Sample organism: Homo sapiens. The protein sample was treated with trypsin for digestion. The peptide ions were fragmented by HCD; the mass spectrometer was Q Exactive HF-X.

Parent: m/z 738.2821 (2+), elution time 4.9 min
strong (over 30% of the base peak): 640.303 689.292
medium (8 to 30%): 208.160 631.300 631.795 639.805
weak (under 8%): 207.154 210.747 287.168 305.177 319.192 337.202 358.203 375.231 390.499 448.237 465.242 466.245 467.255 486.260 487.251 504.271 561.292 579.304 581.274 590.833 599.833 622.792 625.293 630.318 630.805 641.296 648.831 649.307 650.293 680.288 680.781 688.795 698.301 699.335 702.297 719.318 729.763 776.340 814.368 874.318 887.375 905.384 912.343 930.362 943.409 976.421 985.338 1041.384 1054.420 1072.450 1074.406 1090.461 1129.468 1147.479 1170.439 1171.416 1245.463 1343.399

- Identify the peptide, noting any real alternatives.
  K[Label:2H(4)]GNAEGS[Phospho]S[Phospho]DEEGK[Label:2H(4)], 99%

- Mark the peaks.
  - 208.160: y2
- 337.202: y3
- 466.245: y4
- 581.274: y5
- 375.231: b4
- 504.271: b5
- 561.292: b6
- 319.192: y3-H2O
- 448.237: y4-H2O
- 650.293: y6-H3PO4
- 874.318: y8-H3PO4
- 1074.406: y10-H3PO4
- 1245.463: y12-H3PO4
- 287.168: b3-NH3
- 358.203: b4-NH3
- 486.260: b5-H2O
- 487.251: b5-NH3
- 630.318: b7-H3PO4
- 912.343: b9-H3PO4
- 1041.384: b10-H3PO4
- 1170.439: b11-H3PO4
- 689.292: precursor-H3PO4^2
- 729.763: precursor-NH3^2

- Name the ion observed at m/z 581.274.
  Identity of m/z 581.274: y5 - the last 5 residues (DEEGK), charge 1+.

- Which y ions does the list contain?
  y2, y3, y4 and y5.